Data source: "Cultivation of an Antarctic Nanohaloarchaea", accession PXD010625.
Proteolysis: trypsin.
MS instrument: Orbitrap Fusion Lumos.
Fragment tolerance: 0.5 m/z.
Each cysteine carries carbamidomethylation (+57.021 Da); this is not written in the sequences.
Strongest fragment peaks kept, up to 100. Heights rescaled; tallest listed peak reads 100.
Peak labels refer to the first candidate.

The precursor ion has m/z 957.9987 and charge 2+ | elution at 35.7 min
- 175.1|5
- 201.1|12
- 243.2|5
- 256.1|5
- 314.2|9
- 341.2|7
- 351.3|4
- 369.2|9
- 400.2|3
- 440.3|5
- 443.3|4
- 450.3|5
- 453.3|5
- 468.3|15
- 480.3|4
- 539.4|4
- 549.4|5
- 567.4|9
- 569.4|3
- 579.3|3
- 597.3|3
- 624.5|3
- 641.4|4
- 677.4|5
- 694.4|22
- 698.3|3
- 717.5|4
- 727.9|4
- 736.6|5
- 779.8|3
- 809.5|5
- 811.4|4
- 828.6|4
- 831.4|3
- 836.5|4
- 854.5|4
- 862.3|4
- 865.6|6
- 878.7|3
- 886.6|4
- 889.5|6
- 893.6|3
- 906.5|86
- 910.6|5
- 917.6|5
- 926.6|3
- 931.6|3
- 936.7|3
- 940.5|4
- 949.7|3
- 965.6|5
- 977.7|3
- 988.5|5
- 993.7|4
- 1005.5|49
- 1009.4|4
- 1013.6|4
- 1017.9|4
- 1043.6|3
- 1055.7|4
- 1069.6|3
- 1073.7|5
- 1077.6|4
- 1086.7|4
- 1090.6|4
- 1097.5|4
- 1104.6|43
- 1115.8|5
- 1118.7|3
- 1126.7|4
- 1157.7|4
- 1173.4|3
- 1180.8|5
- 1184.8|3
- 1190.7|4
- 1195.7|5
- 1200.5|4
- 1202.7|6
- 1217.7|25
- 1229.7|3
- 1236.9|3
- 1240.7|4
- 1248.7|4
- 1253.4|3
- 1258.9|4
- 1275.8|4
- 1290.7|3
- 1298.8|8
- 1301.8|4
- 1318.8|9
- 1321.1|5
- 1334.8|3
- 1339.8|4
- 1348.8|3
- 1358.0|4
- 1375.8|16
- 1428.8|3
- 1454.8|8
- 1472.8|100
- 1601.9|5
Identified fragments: y13 at 1472.8, y7 at 906.5, y8 at 1005.5, y9 at 1104.6, y10 at 1217.7, y5 at 694.4, y12 at 1375.8, b2 at 201.1, y11 at 1318.8, b3 at 314.2, y13-H2O at 1454.8, y7-NH3 at 889.5, y6 at 809.5, y1 at 175.1, y5-NH3 at 677.4, b9 at 910.6, y3 at 453.3, y8-NH3 at 988.5, y14 at 1601.9, b8 at 811.4, b4 at 443.3, y9-H2O at 1086.7, y11-NH3 at 1301.8, b6-H2O at 579.3, b7 at 698.3, a6 at 569.4, b6 at 597.3
Interpretation: AELEPGTLVVPDQIYDR
Confidence: very strong
PTMs: none
Bonds covered: 13 of 16
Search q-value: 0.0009
Precursor neutral mass: 1913.983 Da
Order not fixed by the main ion series: A1-E2, Q13-I14, Y15-D16